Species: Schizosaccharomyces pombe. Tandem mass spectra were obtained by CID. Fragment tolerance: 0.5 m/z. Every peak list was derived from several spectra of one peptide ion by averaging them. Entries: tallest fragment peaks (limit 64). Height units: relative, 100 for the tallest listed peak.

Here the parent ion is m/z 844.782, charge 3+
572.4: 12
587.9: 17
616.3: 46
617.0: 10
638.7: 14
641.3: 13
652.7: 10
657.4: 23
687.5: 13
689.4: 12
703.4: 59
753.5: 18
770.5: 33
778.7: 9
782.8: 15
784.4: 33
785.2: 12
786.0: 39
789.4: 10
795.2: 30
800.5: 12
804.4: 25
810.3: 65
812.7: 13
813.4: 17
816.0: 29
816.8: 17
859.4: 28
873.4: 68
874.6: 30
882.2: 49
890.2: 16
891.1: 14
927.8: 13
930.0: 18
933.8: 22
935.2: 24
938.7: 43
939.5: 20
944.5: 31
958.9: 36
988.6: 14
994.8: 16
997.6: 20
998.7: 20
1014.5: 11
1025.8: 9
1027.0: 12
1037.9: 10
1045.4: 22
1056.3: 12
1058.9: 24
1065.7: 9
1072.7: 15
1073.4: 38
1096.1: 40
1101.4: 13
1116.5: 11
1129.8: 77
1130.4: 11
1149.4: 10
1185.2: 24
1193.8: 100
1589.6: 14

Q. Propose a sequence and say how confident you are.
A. NNLTTLLNNDYIAQAGLSDLLQK, firm

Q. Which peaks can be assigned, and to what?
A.
ion	m/z
y(5)	616.3
y(6) +S	703.4
y(8) +GL	873.4
y(9) +A	944.5
y(10) +Q	1072.7
y(11)^2 +A	572.4
y(16)^2	882.2
y(17)^2 +L	938.7
y(19)^2 +TL	1045.4
y(20)^2 +T	1096.1
b(6)	657.4
b(7) +L	770.5
b(11)^2	638.7
b(14)^2 +IAQ	795.2
b(16)^2 +AG	859.4
b(18)^2 +LS	958.9
b(20)^2 +DL	1073.4
b(21)^2 +L	1129.8
b(22)^2 +Q	1193.8
b(14)-18^2	786.0
y(8) isotope	874.6

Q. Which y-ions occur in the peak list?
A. y5, y6, y8, y9, y10, y11, y16, y17, y19 and y20.

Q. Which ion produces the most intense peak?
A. Identity of m/z 1193.8: b(22)^2 - the first 22 residues (NNLTTLLNNDYIAQAGLSDLLQ), charge 2+.

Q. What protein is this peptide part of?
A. Conserved oligomeric Golgi complex subunit 6 (cog6, O94677), residues 538 to 560.